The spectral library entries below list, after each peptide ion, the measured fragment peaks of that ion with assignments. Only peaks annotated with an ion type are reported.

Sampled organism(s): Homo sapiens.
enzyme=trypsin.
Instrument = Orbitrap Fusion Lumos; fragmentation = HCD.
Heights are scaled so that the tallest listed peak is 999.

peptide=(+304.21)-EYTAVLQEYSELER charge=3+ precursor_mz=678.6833
136.076	85	Imm-Y
175.119	156	y1
242.150	97	int. LQ
258.108	57	int. QE
304.162	53	y2
371.193	39	int. LQE
417.246	105	y3
434.258	116	b1
518.241	78	y8-18^2
546.288	68	y4
597.321	119	b2
633.320	269	y5
680.358	217	b3-18
698.369	288	b3
741.411	78	a4
751.394	78	b4-18
769.405	999	b4
796.383	480	y6
840.478	59	a5
868.474	687	b5
907.414	71	y7-18
925.425	513	y7
981.557	126	b6
1035.474	70	y8-18
1036.458	215	y8-17
1053.484	508	y8
1166.567	273	y9
1265.636	32	y10
Conf.: secure

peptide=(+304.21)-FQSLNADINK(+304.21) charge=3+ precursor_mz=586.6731
173.128	59	int. SL-28
186.087	142	int. NA
201.123	132	int. SL
228.134	71	int. LN
301.114	96	int. NAD
305.215	152	intact tag
424.288	43	a1
451.320	398	y1
452.283	259	b1
548.336	114	y2-17
565.363	999	y2
580.342	394	b2
639.378	58	a3
649.363	339	b3-18
667.373	657	b3
678.447	233	y3
752.463	75	a4
762.447	72	b4-18
780.457	300	b4
793.474	172	y4
864.511	60	y5
894.500	125	b5
965.537	48	b6
978.553	49	y6
1063.537	105	b7-17
1080.563	365	b7
Conf.: secure